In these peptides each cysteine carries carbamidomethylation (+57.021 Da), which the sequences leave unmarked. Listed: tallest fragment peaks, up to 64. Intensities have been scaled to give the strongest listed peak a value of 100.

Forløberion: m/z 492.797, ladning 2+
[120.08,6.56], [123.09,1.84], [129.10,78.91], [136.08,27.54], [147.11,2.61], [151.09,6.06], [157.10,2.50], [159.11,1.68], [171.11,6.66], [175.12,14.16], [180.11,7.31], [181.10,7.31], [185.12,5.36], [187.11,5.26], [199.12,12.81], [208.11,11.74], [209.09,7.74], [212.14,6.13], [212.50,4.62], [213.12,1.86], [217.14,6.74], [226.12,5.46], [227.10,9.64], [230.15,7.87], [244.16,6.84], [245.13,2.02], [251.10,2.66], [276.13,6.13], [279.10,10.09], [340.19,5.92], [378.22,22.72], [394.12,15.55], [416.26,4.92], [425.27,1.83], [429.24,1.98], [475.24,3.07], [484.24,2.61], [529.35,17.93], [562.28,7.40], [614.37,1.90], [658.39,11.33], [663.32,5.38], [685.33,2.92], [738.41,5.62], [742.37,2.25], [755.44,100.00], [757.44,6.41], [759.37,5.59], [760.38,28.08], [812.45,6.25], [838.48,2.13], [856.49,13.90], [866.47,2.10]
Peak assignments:
175.12  y1
416.26  y3
529.35  y4
658.39  y5
755.44  y6
378.22  y6++
856.49  y7
230.15  b2
738.41  y6-NH3
838.48  y7-H2O
212.14  b2-H2O
213.12  b2-NH3
340.19  int(PEL)
Top hit: KTPELLQR
Probability: 0.99
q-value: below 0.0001
Source protein: UbiB (ubiB, Q576Q1)
Neutral mass: 983.579 Da

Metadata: Sample: Brucella abortus. Conditions of this sample: strain: 104-M; material: cells. Peptides were produced with trypsin as the protease. Spectrometer: Q Exactive.